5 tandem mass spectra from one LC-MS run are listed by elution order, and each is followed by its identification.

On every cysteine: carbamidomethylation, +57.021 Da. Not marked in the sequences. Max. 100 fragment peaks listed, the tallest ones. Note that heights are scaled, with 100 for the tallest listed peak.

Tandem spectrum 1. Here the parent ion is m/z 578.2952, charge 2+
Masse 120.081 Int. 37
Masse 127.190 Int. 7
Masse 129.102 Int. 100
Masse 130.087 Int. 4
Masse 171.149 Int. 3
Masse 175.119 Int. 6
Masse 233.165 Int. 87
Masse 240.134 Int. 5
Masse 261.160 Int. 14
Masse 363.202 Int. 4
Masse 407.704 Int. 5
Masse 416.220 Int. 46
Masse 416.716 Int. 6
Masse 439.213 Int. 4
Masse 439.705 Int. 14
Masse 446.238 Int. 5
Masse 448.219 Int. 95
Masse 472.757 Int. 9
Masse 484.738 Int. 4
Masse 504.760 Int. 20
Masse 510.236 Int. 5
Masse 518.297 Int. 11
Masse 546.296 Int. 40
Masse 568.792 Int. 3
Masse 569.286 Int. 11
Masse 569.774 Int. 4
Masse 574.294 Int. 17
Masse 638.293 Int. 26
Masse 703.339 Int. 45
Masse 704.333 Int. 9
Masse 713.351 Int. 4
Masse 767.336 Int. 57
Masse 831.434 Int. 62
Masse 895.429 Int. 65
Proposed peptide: FIKEQM(+15.99)TSR (high, 99%)
Molecular formula: C49H82N14O16S
Monoisotopic mass: 1154.5754 Da
Backbone bonds with an ion: 7 of 8
Taxon: Stylophora pistillata
Peak annotations:
| m/z | ion |
|---|---|
| 175.119 | y1 +R |
| 363.202 | y3 +TS |
| 510.236 | y4 +M(+15.99) |
| 638.293 | y5 +Q |
| 767.336 | y6 +E |
| 895.429 | y7 +K |
| 448.219 | y7^2 |
| 504.760 | y8^2 +I |
| 261.160 | b2 +FI |
| 518.297 | b4 +KE |
| 446.238 | y4-CH4SO |
| 574.294 | y5-CH4SO |
| 703.339 | y6-CH4SO |
| 831.434 | y7-CH4SO |
| 416.220 | y7-CH4SO^2 |
| 439.705 | y7-NH3^2 |
| 439.213 | b7-NH3^2 |
| 233.165 | a2 |
| 546.296 | p-CH4SO^2 |
| 569.286 | p-H2O^2 |
| 120.081 | imm(F) |

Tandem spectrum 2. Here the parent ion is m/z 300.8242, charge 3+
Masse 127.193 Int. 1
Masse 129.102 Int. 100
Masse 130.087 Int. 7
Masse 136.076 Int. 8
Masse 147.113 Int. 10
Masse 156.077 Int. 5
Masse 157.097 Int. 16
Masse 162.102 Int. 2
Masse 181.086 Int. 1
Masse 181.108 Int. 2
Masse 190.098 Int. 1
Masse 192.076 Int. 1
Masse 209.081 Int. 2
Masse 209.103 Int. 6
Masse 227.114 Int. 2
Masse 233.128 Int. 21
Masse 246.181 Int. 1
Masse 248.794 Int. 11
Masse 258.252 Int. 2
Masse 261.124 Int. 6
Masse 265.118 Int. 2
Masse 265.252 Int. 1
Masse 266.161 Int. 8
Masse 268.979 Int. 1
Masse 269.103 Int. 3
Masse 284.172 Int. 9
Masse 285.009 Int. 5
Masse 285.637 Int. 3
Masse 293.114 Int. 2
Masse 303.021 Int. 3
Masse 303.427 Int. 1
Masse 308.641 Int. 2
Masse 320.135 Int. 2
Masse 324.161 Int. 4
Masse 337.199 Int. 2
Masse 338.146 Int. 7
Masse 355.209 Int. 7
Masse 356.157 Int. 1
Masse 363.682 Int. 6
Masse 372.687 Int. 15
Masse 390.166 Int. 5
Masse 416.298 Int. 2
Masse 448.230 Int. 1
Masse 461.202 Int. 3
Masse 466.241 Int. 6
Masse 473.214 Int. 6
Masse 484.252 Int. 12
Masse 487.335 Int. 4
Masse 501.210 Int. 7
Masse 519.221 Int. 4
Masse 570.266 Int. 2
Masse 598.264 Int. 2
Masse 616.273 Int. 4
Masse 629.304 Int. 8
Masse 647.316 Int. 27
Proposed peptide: GVPYEAHK (high, 99%)
Molecular formula: C41H61N11O12
Monoisotopic mass: 899.4501 Da
Backbone bonds with an ion: 6 of 7
Taxon: Stylophora pistillata
Peak annotations:
| m/z | ion |
|---|---|
| 147.113 | y1 +K |
| 284.172 | y2 +H |
| 355.209 | y3 +A |
| 484.252 | y4 +E |
| 647.316 | y5 +Y |
| 324.161 | y5^2 |
| 372.687 | y6^2 +P |
| 248.794 | y6^3 |
| 157.097 | b2 +GV |
| 130.087 | y1-NH3 |
| 266.161 | y2-H2O |
| 337.199 | y3-H2O |
| 466.241 | y4-H2O |
| 629.304 | y5-H2O |
| 363.682 | y6-H2O^2 |
| 129.102 | a2 |
| 181.108 | int. AH-CO |
| 209.103 | int. AH |
| 233.128 | int. PY-CO |
| 261.124 | int. PY |
| 265.118 | int. YE-CO |
| 293.114 | int. YE |
| 320.135 | int. EAH-H2O |
| 338.146 | int. EAH |
| 390.166 | int. PYE |
| 461.202 | int. PYEA |
| 501.210 | int. YEAH |
| 598.264 | int. PYEAH |
| 136.076 | imm(Y) |

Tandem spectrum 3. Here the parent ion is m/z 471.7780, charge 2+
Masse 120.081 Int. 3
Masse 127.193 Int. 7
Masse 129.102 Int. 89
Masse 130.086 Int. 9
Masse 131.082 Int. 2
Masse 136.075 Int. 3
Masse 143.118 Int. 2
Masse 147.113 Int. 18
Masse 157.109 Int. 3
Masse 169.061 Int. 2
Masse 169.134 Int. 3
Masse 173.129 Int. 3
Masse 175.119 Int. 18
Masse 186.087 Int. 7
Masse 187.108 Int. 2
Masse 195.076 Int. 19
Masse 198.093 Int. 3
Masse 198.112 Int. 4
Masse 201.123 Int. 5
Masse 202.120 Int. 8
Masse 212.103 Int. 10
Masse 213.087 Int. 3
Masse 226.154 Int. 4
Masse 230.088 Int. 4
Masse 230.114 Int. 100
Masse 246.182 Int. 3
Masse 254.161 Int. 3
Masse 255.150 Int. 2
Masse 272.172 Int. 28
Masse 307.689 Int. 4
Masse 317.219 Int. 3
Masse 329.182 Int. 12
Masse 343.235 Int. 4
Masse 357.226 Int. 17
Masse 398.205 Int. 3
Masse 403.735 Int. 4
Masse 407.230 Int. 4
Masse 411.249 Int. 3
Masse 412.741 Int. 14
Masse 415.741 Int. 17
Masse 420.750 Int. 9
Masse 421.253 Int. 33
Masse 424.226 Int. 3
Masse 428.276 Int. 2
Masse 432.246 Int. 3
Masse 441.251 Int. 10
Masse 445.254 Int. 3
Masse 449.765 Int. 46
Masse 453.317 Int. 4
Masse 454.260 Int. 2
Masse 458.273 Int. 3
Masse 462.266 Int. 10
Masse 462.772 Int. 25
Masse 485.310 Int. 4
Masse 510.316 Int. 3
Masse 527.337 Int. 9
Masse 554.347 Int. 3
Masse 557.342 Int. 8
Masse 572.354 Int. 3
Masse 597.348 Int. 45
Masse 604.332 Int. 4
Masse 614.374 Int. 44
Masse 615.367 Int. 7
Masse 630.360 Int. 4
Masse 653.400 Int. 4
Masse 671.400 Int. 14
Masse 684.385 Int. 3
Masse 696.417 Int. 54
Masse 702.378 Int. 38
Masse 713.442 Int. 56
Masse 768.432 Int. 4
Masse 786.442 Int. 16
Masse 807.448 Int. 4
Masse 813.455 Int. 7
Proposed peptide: TQVSVRPR (high, 99%)
Molecular formula: C39H71N15O12
Monoisotopic mass: 941.5407 Da
Backbone bonds with an ion: 7 of 7
Taxon: Stylophora pistillata
Peak annotations:
| m/z | ion |
|---|---|
| 175.119 | y1 +R |
| 272.172 | y2 +P |
| 428.276 | y3 +R |
| 527.337 | y4 +V |
| 614.374 | y5 +S |
| 307.689 | y5^2 |
| 713.442 | y6 +V |
| 357.226 | y6^2 |
| 421.253 | y7^2 +Q |
| 230.114 | b2 +TQ |
| 329.182 | b3 +V |
| 768.432 | b7 |
| 157.109 | y1-H2O |
| 254.161 | y2-H2O |
| 255.150 | y2-NH3 |
| 411.249 | y3-NH3 |
| 510.316 | y4-NH3 |
| 597.348 | y5-NH3 |
| 696.417 | y6-NH3 |
| 412.741 | y7-NH3^2 |
| 212.103 | b2-H2O |
| 213.087 | b2-NH3 |
| 398.205 | b4-H2O |
| 202.120 | a2 |
| 462.772 | p-H2O^2 |
| 187.108 | int. VS |

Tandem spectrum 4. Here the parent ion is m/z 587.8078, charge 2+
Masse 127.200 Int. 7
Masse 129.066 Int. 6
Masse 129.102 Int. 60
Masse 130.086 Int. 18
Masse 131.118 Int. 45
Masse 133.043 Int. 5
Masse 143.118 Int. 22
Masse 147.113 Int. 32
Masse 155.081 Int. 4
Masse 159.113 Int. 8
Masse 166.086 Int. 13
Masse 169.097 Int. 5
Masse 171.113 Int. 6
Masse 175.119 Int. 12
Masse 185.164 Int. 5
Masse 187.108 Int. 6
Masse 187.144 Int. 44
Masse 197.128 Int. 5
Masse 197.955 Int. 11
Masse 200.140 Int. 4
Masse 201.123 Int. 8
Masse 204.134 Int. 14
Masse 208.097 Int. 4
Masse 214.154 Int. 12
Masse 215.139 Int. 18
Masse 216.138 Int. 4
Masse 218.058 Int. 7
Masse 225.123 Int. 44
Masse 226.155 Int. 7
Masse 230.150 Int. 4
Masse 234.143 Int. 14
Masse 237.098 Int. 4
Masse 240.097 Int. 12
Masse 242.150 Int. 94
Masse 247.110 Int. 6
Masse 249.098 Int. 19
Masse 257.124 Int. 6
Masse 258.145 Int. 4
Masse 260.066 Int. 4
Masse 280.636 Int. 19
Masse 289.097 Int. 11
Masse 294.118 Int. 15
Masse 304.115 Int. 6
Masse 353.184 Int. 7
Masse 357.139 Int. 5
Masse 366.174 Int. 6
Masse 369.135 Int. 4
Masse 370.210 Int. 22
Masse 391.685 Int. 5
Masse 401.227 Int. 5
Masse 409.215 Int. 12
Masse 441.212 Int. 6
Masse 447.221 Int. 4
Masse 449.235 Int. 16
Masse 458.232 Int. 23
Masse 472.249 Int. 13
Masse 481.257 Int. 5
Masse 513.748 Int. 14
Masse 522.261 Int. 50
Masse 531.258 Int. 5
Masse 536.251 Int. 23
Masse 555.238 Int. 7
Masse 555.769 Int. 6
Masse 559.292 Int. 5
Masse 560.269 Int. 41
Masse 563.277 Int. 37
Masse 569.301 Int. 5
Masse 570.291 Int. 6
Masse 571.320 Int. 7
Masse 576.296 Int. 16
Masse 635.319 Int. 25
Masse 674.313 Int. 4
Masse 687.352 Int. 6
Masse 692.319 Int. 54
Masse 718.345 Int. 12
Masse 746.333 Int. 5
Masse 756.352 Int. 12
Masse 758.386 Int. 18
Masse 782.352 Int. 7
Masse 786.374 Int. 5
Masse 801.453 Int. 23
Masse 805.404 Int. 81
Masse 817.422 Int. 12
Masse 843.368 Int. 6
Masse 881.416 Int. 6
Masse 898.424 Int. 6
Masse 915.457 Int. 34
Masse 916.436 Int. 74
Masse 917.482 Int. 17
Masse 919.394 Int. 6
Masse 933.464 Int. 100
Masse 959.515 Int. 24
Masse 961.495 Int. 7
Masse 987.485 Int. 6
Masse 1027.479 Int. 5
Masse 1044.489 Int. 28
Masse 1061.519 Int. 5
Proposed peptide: IQQLENSQSK (high, 99%)
Molecular formula: C48H83N15O19
Monoisotopic mass: 1173.5990 Da
Backbone bonds with an ion: 8 of 9
Taxon: Stylophora pistillata
Peak annotations:
| m/z | ion |
|---|---|
| 147.113 | y1 +K |
| 234.143 | y2 +S |
| 449.235 | y4 +SQ |
| 563.277 | y5 +N |
| 692.319 | y6 +E |
| 805.404 | y7 +L |
| 933.464 | y8 +Q |
| 1061.519 | y9 +Q |
| 531.258 | y9^2 |
| 242.150 | b2 +IQ |
| 370.210 | b3 +Q |
| 129.102 | y1-H2O |
| 130.086 | y1-NH3 |
| 674.313 | y6-H2O |
| 915.457 | y8-H2O |
| 916.436 | y8-NH3 |
| 458.232 | y8-H2O^2 |
| 1044.489 | y9-NH3 |
| 522.261 | y9-H2O^2 |
| 225.123 | b2-NH3 |
| 353.184 | b3-NH3 |
| 214.154 | a2 |
| 257.124 | int. QQ |

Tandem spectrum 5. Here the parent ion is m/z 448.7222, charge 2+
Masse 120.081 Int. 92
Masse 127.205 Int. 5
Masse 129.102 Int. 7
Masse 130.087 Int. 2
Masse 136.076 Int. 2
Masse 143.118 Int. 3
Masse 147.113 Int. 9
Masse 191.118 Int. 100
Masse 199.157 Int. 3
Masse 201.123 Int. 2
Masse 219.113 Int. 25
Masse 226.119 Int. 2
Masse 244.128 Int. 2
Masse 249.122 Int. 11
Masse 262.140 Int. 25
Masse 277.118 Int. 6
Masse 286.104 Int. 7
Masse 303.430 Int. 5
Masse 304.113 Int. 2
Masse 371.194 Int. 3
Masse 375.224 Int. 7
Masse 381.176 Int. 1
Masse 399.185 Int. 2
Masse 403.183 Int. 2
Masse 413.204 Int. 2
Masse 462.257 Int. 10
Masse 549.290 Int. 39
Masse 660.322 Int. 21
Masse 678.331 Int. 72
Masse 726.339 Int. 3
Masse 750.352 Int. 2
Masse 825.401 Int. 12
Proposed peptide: AFESSIDK (high, 99%)
Molecular formula: C39H61N9O15
Monoisotopic mass: 895.4287 Da
Backbone bonds with an ion: 7 of 7
Taxon: Stylophora pistillata
Peak annotations:
| m/z | ion |
|---|---|
| 147.113 | y1 +K |
| 262.140 | y2 +D |
| 375.224 | y3 +I |
| 462.257 | y4 +S |
| 549.290 | y5 +S |
| 678.331 | y6 +E |
| 825.401 | y7 +F |
| 413.204 | y7^2 |
| 219.113 | b2 +AF |
| 129.102 | y1-H2O |
| 130.087 | y1-NH3 |
| 244.128 | y2-H2O |
| 660.322 | y6-H2O |
| 191.118 | a2 |
| 201.123 | int. SI |
| 249.122 | int. FE-CO |
| 277.118 | int. FE |
| 286.104 | int. ESS-H2O |
| 304.113 | int. ESS |
| 403.183 | int. SSID |
| 120.081 | imm(F) |

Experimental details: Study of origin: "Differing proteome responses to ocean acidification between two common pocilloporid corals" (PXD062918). Sample: Stylophora pistillata. Experimental condition: material: whole body tissue; treatment: seawater pCO2 ~480 ppm (control); time: 62 days; medium: seawater at 28 C; method: Q Exactive HF, label-free. Proteins were cut into peptides with trypsin. Fragmentation method: HCD.